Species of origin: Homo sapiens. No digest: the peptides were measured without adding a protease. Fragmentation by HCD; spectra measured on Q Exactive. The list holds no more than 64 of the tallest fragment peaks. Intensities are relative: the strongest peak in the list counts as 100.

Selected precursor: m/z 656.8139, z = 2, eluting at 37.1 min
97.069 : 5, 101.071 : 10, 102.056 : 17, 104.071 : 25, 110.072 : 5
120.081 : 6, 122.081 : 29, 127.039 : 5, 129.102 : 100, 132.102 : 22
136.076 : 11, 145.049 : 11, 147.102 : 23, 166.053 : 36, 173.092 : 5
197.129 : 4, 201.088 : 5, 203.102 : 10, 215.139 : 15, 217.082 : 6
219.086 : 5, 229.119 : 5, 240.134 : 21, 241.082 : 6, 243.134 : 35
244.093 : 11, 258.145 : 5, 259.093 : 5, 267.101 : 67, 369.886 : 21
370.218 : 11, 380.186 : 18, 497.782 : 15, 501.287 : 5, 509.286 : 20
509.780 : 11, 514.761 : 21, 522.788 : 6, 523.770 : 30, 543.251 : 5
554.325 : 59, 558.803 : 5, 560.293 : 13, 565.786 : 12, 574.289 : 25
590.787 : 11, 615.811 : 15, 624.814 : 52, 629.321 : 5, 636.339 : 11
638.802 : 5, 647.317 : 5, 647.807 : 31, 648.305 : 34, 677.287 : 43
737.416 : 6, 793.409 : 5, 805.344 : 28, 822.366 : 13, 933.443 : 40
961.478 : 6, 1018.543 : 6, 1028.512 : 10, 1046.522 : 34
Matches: {"REFEDQKLTM(+15.99)": 0.99}
Precursor error: +0.3 ppm
Cleavages seen: 5 of 9
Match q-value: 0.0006
Protein's organism: Homo sapiens
Neutral mass: 1311.613 Da
Order taken from the database: R1-D5
Labelled peaks: 267.101 y2+, 624.814 parent-CH4SO++, 677.287 b5+, 933.443 b7+, 166.053 y1+, 1046.522 b8+, 648.305 parent-NH3++, 647.807 parent-H2O++, 523.770 b8++, 805.344 b6+, 574.289 b9++, 514.761 b8-H2O++, 380.186 y3+, 102.056 immonium E, 565.786 b9-NH3++, 636.339 y5+, 1028.512 b8-H2O+, 101.071 immonium Q, 203.102 y2-CH4SO+, 120.081 immonium F